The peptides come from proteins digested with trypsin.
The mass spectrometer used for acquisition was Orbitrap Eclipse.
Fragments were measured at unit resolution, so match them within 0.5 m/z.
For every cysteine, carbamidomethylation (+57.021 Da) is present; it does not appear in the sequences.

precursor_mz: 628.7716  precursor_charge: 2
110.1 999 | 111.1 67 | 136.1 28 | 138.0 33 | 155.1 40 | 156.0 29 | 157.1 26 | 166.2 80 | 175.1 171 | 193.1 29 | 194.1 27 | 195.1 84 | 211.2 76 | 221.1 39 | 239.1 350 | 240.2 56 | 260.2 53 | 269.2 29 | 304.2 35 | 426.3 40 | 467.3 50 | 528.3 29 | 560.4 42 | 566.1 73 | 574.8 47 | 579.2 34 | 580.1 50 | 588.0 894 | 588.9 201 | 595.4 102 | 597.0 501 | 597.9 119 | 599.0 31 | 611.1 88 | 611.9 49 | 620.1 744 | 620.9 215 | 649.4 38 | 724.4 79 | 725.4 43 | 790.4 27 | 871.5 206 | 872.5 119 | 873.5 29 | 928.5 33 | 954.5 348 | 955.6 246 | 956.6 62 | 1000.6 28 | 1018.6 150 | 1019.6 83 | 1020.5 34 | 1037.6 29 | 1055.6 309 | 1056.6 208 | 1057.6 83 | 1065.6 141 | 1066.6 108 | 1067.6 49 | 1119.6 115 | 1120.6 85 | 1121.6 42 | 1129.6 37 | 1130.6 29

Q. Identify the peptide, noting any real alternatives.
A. HTM[Oxidation]FEQYER (99%)

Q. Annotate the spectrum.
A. [(620.1, "p-H2O²⁺"), (239.1, "b2"), (871.5, "y6"), (175.1, "y1"), (1018.6, "y7"), (1065.6, "b8-NH3"), (872.5, "y6 13C"), (1119.6, "y8"), (1066.6, "b8-NH3 13C"), (595.4, "y4"), (1120.6, "y8 13C"), (1019.6, "y7 13C"), (724.4, "y5"), (211.2, "a2"), (467.3, "y3"), (725.4, "y5 13C"), (560.4, "y8²⁺"), (221.1, "b2-H2O"), (304.2, "y2"), (136.1, "Imm-Y"), (1000.6, "y7-H2O"), (790.4, "b6")]

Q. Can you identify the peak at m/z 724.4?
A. The signal at m/z 724.4 corresponds to y5, namely the last 5 residues (EQYER), charge 1+.

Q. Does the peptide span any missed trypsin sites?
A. Missed cleavages: none.